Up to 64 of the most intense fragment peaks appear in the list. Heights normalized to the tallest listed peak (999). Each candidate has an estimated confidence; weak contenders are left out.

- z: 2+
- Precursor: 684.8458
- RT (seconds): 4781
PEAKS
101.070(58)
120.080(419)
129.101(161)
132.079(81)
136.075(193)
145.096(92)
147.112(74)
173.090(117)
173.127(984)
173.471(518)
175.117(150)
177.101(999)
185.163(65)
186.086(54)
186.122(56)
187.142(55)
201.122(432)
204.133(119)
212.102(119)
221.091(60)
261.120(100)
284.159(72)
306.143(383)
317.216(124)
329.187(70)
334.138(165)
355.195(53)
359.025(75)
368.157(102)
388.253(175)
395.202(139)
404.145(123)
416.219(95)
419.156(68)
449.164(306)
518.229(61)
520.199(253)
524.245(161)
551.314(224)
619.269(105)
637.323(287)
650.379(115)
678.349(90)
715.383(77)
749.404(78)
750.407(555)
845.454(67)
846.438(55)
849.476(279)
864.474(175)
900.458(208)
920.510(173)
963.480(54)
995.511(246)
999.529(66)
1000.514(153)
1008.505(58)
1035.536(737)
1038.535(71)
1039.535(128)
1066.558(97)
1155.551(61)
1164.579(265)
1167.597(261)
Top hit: (cam)-FEDAVLLEYGR [fairly high, 85%]
Modified residues: carbamidomethylation on the N-terminus
Calculated monoisotopic mass: 1367.6721 Da
Precursor mass error: +3.6 ppm
Precursor neutral mass: 1367.677 Da
Assigned peaks:
175.117	y1
395.202	y3
524.245	y4
637.323	y5
750.407	y6
849.476	y7
920.510	y8
1035.536	y9
1164.579	y10
334.138	b2
449.164	b3
520.199	b4
619.269	b5
177.101	a1
306.143	a2
221.091	int YG
120.080	imm. F
136.075	imm. Y

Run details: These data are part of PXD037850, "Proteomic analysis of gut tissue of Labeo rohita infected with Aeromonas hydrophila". Origin (species): Labeo rohita. Conditions of this sample: material: intestine tissue; treatment: vehicle (PBS injection); time: 48 hours post infection. Protease for the digest: trypsin. For these measurements the instrument was Orbitrap Fusion and fragmentation was done by HCD.